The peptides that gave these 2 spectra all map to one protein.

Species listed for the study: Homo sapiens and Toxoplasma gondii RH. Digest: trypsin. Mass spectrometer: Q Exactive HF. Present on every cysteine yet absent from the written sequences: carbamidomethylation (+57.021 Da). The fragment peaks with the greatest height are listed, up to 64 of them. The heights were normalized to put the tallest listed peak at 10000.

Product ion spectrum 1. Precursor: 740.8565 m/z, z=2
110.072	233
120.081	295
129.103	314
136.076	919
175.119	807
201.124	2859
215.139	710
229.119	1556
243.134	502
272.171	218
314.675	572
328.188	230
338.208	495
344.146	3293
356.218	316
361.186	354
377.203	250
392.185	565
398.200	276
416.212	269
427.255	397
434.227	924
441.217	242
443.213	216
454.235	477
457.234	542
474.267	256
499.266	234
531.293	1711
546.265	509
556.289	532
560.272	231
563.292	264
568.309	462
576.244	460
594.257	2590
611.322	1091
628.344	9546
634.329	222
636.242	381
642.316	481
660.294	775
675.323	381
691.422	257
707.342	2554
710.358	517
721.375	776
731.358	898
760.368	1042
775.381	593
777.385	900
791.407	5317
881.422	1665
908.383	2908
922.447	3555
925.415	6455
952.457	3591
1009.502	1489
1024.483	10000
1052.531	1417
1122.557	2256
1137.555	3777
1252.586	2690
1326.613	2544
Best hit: DLDLVW(diox)LCGTEK (90%)
Fragment matches:
- 129.103: y1-18
- 201.124: a2
- 229.119: b2
- 328.188: internal-DLV
- 344.146: b3
- 377.203: y3
- 416.212: y4-18
- 434.227: y4
- 457.234: b4
- 556.289: b5
- 560.272: y9-18^2+
- 576.244: y5-18
- 594.257: y5
- 707.342: y6
- 908.383: y7-17
- 925.415: y7
- 1024.483: y8
- 1137.555: y9
- 1252.586: y10

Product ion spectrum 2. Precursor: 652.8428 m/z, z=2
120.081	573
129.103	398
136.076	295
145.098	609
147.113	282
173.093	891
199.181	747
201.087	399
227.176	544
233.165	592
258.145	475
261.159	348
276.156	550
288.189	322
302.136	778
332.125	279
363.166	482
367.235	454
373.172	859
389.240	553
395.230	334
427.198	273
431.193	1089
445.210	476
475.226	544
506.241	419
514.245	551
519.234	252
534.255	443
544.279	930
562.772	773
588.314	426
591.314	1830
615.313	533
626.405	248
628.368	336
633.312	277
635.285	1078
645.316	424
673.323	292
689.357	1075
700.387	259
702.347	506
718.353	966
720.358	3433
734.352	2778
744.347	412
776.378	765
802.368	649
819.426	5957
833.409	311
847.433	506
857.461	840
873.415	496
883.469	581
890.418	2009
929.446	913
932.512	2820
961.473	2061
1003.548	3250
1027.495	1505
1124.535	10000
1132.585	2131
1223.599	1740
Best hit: TAEAIVEW(ox)IEK (90%)
Fragment matches:
- 129.103: y1-18
- 145.098: a2
- 147.113: y1
- 173.093: b2
- 258.145: y2-18
- 276.156: y2
- 302.136: b3
- 373.172: b4
- 389.240: y3
- 427.198: internal-EW(ox)I-18
- 431.193: internal-VEW(ox)
- 445.210: internal-EW(ox)I
- 544.279: internal-IVEW(ox)
- 591.314: y4
- 702.347: y5-18
- 720.358: y5
- 819.426: y6
- 932.512: y7
- 1003.548: y8
- 1132.585: y9

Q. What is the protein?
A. Protein disulfide-isomerase (BN1205_009420, A0A0F7UU04, Toxoplasma gondii).

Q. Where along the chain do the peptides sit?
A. TAEAIVEWIEK (121-131), DLDLVWLCGTEK (242-253).

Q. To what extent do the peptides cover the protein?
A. Sequence coverage: 23/471 residues, 5%.